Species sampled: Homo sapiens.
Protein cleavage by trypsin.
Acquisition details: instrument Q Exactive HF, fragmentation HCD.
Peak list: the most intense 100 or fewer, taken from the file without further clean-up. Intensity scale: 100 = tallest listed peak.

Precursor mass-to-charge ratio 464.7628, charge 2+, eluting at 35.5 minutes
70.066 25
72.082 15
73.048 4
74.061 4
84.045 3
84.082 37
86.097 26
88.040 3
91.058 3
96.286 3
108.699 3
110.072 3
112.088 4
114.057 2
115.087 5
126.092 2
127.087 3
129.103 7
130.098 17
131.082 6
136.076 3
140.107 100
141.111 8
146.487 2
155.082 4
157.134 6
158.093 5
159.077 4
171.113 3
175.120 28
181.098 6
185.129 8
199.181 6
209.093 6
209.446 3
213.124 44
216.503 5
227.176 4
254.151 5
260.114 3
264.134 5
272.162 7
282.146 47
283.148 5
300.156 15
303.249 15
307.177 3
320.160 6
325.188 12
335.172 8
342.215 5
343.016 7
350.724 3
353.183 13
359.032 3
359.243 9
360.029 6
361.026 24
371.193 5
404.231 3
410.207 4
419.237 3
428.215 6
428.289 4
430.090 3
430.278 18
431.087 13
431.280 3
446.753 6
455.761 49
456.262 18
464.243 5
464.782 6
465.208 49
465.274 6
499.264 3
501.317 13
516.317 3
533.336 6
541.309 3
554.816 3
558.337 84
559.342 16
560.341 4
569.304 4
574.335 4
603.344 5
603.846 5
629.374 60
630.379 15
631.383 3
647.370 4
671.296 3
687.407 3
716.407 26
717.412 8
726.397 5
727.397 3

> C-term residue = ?
R, arginine.

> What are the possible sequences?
{"AEVAQAK[Propionyl]R": "90%"}

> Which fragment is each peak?
558.337 -> y4 | 629.374 -> y5 | 455.761 -> prec-H2O²⁺ | 282.146 -> b3-H2O | 175.120 -> y1 | 456.262 -> prec-H2O²⁺+i | 430.278 -> y3 | 559.342 -> y4+i | 300.156 -> b3 | 72.082 -> immonium V | 630.379 -> y5+i | 353.183 -> b4-H2O | 359.243 -> y2 | 272.162 -> a3 | 428.215 -> internal EVAQ | 283.148 -> b3-H2O+i | 342.215 -> y2-NH3 | 371.193 -> b4 | 158.093 -> y1-NH3 | 560.341 -> y4+2i | 112.088 -> immonium R-NH3 | 84.045 -> immonium E-H2O | 431.280 -> y3+i | 631.383 -> y5+2i | 541.309 -> y4-NH3

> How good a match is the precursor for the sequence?
The calculated m/z equals 464.7642; accordingly, the error equals -2.9 ppm.

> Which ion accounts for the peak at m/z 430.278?
At m/z 430.278: y3, corresponding to the last 3 residues (AKR), charge 1+.

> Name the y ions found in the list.
y1, y2, y3, y4 and y5.

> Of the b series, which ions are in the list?
b3 and b4.